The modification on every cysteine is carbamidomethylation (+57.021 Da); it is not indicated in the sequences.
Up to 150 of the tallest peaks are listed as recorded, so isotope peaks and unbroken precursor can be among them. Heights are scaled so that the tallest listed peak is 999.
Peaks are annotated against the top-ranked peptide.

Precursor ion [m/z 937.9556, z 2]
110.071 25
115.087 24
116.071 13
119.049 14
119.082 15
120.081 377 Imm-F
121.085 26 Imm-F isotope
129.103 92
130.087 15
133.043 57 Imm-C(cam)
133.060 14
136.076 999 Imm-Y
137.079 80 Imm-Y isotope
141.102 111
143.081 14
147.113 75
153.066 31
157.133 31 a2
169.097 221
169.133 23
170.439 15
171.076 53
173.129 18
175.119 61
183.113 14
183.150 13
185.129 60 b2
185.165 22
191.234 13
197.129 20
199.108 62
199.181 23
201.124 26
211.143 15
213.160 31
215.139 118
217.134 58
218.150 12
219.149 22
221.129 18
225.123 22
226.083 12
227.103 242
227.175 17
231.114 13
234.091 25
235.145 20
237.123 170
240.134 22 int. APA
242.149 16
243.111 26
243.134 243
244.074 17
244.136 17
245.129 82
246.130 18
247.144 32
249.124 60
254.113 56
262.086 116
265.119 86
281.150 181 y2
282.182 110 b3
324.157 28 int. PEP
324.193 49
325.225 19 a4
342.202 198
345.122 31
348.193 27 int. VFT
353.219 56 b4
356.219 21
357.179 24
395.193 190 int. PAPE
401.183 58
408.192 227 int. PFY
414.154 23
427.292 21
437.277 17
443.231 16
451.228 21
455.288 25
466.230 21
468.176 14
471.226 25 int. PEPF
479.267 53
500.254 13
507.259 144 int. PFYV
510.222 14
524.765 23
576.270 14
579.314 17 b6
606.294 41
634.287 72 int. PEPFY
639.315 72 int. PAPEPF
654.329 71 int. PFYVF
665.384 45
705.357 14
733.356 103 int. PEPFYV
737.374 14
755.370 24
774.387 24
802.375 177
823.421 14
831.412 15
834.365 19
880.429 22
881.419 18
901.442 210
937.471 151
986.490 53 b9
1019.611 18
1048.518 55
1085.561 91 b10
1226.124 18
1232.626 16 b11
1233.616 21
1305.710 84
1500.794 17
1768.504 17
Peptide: LAPAPEPFYVFTCTYV
How sure: 0.85
Could also be: another sequence or form 0.15
Mods: only the fixed ones; Bond coverage: 8 of 15; Peptide ends: one end was not made by the enzyme

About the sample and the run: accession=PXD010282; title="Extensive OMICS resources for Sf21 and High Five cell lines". The study's record names Spodoptera frugiperda and Trichoplusia ni. The sample: strain: Sf21; material: cells; extract: tryptic peptides, high pH reversed-phase prefractionated; method: MaxQuant Andromeda peak list, HCD FTMS. The protein sample was treated with trypsin for digestion. Where isotope peaks gave a fragment's charge, it was converted to its singly charged m/z.